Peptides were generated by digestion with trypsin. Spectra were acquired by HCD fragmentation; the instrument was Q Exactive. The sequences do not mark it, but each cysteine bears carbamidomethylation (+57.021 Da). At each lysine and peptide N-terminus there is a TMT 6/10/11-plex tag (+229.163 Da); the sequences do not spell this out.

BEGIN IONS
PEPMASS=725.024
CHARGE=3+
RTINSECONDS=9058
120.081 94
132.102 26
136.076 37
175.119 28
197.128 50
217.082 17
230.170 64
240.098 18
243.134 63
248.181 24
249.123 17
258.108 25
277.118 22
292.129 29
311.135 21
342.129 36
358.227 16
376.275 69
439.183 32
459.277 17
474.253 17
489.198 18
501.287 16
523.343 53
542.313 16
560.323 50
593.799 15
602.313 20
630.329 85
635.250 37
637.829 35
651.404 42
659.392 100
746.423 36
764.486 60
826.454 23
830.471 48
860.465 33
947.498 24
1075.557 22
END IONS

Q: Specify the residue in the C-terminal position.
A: The residue is leucine or isoleucine (L/I).

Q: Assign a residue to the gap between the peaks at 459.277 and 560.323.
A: A gap of 101.046 fits threonine (T), residue mass 101.048.

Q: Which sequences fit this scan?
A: QTTVSNSQQAYQEAFEI, near certain, 99%

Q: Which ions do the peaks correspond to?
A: 120.08 (imm(F)); 132.10 (y1); 136.08 (imm(Y)); 230.17 (cleaved tag); 243.13 (y2-18); 358.23 (b1); 459.28 (b2); 542.31 (b3-18); 560.32 (b3); 659.39 (b4); 746.42 (b5); 860.47 (b6); 947.50 (b7); 1075.56 (b8)

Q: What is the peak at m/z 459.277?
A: At m/z 459.277: b2, corresponding to the first 2 residues (QT), charge 1+.

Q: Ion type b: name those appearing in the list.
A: b1, b2, b3, b4, b5, b6, b7 and b8.

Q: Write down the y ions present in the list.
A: y1.

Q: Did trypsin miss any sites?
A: Zero missed sites.